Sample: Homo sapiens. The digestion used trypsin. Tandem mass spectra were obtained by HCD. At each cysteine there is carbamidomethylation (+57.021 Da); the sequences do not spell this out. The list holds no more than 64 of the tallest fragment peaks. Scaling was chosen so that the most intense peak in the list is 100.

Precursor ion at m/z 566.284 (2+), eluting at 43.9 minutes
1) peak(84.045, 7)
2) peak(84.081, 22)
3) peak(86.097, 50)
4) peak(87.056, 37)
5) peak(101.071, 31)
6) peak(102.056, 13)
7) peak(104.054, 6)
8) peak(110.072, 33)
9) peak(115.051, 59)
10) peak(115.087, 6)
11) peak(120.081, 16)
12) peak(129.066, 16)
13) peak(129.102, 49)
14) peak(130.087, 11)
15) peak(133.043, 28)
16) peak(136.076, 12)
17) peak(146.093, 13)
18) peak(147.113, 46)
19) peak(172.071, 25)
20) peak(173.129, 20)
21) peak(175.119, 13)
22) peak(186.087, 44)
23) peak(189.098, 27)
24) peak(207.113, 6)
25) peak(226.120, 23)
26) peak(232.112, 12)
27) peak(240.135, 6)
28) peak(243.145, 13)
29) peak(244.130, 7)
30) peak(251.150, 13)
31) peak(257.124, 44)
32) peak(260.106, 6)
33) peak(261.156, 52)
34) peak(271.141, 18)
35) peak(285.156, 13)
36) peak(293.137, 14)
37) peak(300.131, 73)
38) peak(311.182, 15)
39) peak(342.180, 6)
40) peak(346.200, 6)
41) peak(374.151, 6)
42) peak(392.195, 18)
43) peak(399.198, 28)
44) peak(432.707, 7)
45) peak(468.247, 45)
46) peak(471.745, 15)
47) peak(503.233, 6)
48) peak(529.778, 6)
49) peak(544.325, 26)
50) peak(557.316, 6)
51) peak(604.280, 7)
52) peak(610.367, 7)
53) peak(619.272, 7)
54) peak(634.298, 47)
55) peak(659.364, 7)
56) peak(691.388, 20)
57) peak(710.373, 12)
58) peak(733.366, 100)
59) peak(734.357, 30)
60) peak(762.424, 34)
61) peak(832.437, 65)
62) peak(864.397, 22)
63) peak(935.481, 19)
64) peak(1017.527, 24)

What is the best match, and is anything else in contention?
[Carbamyl]-AGQVVNQMNK
ID confidence: 99%

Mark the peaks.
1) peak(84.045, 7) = Q-NH3 immonium
2) peak(84.081, 22) = K-NH3 immonium
3) peak(86.097, 50) = ?
4) peak(87.056, 37) = a1
5) peak(101.071, 31) = Q immonium
6) peak(102.056, 13) = ?
7) peak(104.054, 6) = M immonium
8) peak(110.072, 33) = ?
9) peak(115.051, 59) = b1
10) peak(115.087, 6) = ?
11) peak(120.081, 16) = ?
12) peak(129.066, 16) = ?
13) peak(129.102, 49) = y1-H2O
14) peak(130.087, 11) = y1-NH3
15) peak(133.043, 28) = ?
16) peak(136.076, 12) = ?
17) peak(146.093, 13) = ?
18) peak(147.113, 46) = y1
19) peak(172.071, 25) = b2
20) peak(173.129, 20) = ?
21) peak(175.119, 13) = ?
22) peak(186.087, 44) = int(GQ)
23) peak(189.098, 27) = ?
24) peak(207.113, 6) = ?
25) peak(226.120, 23) = ?
26) peak(232.112, 12) = int(QM-CO)
27) peak(240.135, 6) = ?
28) peak(243.145, 13) = y2-H2O
29) peak(244.130, 7) = y2-NH3
30) peak(251.150, 13) = ?
31) peak(257.124, 44) = ?
32) peak(260.106, 6) = int(QM)
33) peak(261.156, 52) = y2
34) peak(271.141, 18) = ?
35) peak(285.156, 13) = int(GQV)
36) peak(293.137, 14) = ?
37) peak(300.131, 73) = b3
38) peak(311.182, 15) = ?
39) peak(342.180, 6) = int(VNQ)
40) peak(346.200, 6) = ?
41) peak(374.151, 6) = int(NQM)
42) peak(392.195, 18) = y3
43) peak(399.198, 28) = b4
44) peak(432.707, 7) = ?
45) peak(468.247, 45) = ?
46) peak(471.745, 15) = ?
47) peak(503.233, 6) = y4-NH3
48) peak(529.778, 6) = ?
49) peak(544.325, 26) = ?
50) peak(557.316, 6) = ?
51) peak(604.280, 7) = ?
52) peak(610.367, 7) = ?
53) peak(619.272, 7) = ?
54) peak(634.298, 47) = y5
55) peak(659.364, 7) = ?
56) peak(691.388, 20) = ?
57) peak(710.373, 12) = ?
58) peak(733.366, 100) = y6
59) peak(734.357, 30) = ?
60) peak(762.424, 34) = ?
61) peak(832.437, 65) = y7
62) peak(864.397, 22) = ?
63) peak(935.481, 19) = ?
64) peak(1017.527, 24) = y9

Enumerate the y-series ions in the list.
y1, y2, y3, y5, y6, y7 and y9.

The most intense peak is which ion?
The peak at m/z 733.366 is assigned to y6, which represents the last 6 residues (VNQMNK), charge 1+.

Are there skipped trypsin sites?
Zero.

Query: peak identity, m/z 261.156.
mz=261.156; ion=y2; description=the last 2 residues (NK), charge 1+